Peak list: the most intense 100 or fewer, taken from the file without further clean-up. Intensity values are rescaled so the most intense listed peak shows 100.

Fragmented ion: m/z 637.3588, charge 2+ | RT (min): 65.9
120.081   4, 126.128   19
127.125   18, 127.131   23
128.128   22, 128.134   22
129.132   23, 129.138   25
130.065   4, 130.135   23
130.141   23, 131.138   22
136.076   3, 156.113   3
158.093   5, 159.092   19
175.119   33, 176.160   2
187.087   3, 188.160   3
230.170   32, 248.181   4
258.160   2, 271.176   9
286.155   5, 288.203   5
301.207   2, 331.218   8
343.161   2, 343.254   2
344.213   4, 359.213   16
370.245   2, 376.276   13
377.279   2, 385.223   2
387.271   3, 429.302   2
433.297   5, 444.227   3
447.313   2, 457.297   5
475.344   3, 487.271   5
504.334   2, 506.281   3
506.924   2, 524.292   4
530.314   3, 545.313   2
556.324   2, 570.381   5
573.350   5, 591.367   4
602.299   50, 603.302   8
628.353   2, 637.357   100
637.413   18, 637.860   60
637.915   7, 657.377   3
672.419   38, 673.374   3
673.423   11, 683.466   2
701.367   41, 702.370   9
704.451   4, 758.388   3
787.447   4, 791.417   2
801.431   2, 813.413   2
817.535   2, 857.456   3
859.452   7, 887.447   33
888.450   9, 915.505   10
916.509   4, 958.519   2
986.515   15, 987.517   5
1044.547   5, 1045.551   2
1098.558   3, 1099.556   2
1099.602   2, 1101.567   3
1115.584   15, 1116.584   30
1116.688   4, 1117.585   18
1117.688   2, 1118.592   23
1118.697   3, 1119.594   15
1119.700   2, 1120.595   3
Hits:
#1 (+229.16)-EQDVWVLR (confidence 0.99)
Mods: a TMT 6/10/11-plex tag on the N-terminus; Chemical formula: C55[13C]4H93N14[15N]O16; Precursor error: +0.1 ppm; Explained intensity: 74%; Backbone bonds with an ion: 7 of 7; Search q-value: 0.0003; Species: Drosophila melanogaster; Order taken from the database: none
Annotation: 637.357 parent^2+, 637.860 parent^2+ isotope, 602.299 b3, 701.367 b4, 672.419 y5, 175.119 y1, 887.447 b5, 230.170 cleaved tag, 129.138 reporter ion, 127.131 reporter ion, 129.132 reporter ion, 130.141 reporter ion, 130.135 reporter ion, 128.128 reporter ion, 131.138 reporter ion, 128.134 reporter ion, 126.128 reporter ion, 159.092 immonium W, 127.125 reporter ion, 359.213 b1, 986.515 b6, 673.423 y5 isotope, 915.505 y7, 271.176 y2-17, 888.450 b5 isotope, 702.370 b4 isotope, 331.218 a1, 603.302 b3 isotope, 859.452 a5, 288.203 y2, 573.350 y4, 987.517 b6 isotope, 286.155 int VW, 158.093 y1-17, 487.271 b2, 787.447 y6, 916.509 y7 isotope, 387.271 y3, 673.374 a4, 370.245 y3-17, 258.160 int VW-28, 628.353 parent-18^2+, 385.223 y6-18^2+, 958.519 a6, 556.324 y4-17, 343.161 int QDV, 1099.602 b7

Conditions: In terms of species, the sample is from Drosophila melanogaster. Sample details: run type: fraction series; strain: w1118; material: thorax (skeletal muscle), male; mixed conditions: age 1 week and 8 weeks; fraction: 13. The protease here was trypsin. Recorded with HCD fragmentation (instrument: Orbitrap Fusion).